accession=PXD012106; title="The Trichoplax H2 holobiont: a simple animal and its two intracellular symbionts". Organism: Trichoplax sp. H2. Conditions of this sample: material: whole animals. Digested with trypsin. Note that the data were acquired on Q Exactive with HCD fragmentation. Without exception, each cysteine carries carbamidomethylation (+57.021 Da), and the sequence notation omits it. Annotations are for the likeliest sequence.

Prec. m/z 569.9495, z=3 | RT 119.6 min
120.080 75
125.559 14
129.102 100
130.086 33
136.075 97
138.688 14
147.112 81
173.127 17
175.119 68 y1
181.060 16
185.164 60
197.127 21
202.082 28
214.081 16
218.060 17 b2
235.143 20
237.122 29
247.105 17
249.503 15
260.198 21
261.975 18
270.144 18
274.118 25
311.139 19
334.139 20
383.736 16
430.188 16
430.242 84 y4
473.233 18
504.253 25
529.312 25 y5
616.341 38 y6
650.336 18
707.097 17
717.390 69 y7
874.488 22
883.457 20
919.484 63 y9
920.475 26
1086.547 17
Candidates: {"GCSNSAIVTTTSVGPTR": "strong, 90%"}
PTMs: only the fixed ones
Calculated monoisotopic mass: 1706.8257 Da
Precursor mass error: +0.5 ppm
Matched intensity: 27%
Bond coverage: 7 of 16
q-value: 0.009
Protein match: BIG2 domain-containing protein (TRIADDRAFT_51962, B3RLC9)
Position in protein: 78-94
Measured neutral mass: 1706.827 Da